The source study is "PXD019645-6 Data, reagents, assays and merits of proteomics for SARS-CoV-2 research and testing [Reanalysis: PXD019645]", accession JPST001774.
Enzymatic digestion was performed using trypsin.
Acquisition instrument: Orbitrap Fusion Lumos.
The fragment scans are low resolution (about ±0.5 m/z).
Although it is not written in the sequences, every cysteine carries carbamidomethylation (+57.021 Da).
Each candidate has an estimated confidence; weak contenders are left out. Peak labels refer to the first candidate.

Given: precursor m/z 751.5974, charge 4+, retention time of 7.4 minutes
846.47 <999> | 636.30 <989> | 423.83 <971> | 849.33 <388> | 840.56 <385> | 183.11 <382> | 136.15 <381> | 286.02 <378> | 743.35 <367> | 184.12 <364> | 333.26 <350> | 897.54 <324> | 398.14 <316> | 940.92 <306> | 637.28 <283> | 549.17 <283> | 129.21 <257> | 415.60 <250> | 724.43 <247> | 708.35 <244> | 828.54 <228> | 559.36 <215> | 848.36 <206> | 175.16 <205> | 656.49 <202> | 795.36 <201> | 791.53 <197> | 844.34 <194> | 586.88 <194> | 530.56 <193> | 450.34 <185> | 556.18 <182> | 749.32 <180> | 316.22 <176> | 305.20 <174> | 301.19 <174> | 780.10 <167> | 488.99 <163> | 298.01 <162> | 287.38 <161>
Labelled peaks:
y1+ +R 175.16
y3+ +AS 333.26
y5+ +TD 549.17
y6+ +S 636.30
y7+ +I 749.32
y8+ +P 846.47
y8++ 423.83
y25+++ 848.36
b6+ 559.36
b20++ 940.92
y3-NH3+ 316.22
y8-H2O+ 828.54
Imm-Y 136.15
y6+ M+1 637.28
Ranking:
1. SSEASPLGAGRPHNASSADSYDPISTDASR (prob. 90%)
Chemical formula: C122H191N39O50 | Bond coverage: 9 of 29 | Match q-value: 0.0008 | Measured neutral mass: 3002.360 Da | Residues the ladder does not order: S1-S5, L7-S20, Y21-D22, T26-D27, A28-S29